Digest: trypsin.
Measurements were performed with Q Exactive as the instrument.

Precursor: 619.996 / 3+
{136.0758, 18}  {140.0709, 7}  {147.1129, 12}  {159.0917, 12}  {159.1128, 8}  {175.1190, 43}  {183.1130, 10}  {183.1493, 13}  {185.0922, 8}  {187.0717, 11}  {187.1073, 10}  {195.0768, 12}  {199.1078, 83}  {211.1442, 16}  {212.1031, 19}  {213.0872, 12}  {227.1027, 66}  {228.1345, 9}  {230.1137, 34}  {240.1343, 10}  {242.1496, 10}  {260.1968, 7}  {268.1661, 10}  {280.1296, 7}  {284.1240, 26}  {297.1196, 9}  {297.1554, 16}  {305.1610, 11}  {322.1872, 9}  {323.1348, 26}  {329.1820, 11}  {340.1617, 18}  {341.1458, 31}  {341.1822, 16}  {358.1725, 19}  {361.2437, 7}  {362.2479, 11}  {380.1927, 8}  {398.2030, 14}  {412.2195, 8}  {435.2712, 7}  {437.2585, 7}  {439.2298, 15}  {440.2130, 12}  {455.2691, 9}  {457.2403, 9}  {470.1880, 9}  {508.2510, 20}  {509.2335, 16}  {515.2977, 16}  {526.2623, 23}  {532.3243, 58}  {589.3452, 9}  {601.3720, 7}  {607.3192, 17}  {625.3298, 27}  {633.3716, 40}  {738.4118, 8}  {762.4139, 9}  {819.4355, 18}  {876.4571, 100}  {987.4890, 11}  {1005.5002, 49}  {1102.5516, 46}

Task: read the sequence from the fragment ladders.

A neutral mass of 1856.966 Da follows from the precursor at m/z 619.996 with charge 3+.

Here is the y series, read from the C-terminus and starting from water plus a proton (19.018):
y1 175.1190: +156.1012 = R
y2 322.1872: +147.0682 = F
y3 435.2712: +113.0840 = L/I
y4 532.3243: +97.0531 = P
y5 633.3716: +101.0473 = T
y6 762.4139: +129.0423 = E
y7 819.4355: +57.0216 = G
y8 876.4571: +57.0216 = G
y9 1005.5002: +129.0431 = E
y10 1102.5516: +97.0514 = P
From the final y ion to the whole peptide (MH+): 755.42 = an unresolved gap

b series, read from the N-terminus, beginning at a proton (1.007):
b2 230.1137: +229.1064 = a gap that could be Q + T
b3 358.1725: +128.0588 = Q
b4 457.2403: +99.0678 = V

Joining the ladders at b 457.2403 and y 1102.5516: 299.19 = an unresolved gap

These steps get as far as (229.1064 Da)QV(299.19 Da)PEGGETPLFR, leaving the gaps open. I and L are not distinguished.

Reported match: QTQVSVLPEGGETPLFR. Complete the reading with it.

229.1064 Da is QT, whose residues add up to 229.106.
299.19 Da is SVL, whose residues add up to 299.185.
Peptide mass: 1856.963 Da (calculated).

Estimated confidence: high
Fragment assignments: 159.1128 internal VS-28, 175.1190 y1, 183.1493 internal LP-28, 187.0717 internal EG, 187.1073 internal VS, 199.1078 internal TP, 211.1442 internal LP, 212.1031 b2-18, 213.0872 b2-17, 227.1027 internal PE, 228.1345 internal QV, 230.1137 b2, 284.1240 internal PEG, 305.1610 y2-17, 322.1872 y2, 329.1820 internal TQV, 340.1617 b3-18, 341.1458 b3-17, 358.1725 b3, 435.2712 y3, 439.2298 b4-18, 440.2130 b4-17, 457.2403 b4, 470.1880 internal PEGGE, 515.2977 y4-17, 526.2623 b5-18, 532.3243 y4, 625.3298 b6-18, 633.3716 y5, 738.4118 b7-18, 762.4139 y6, 819.4355 y7, 876.4571 y8, 987.4890 y9-18, 1005.5002 y9, 1102.5516 y10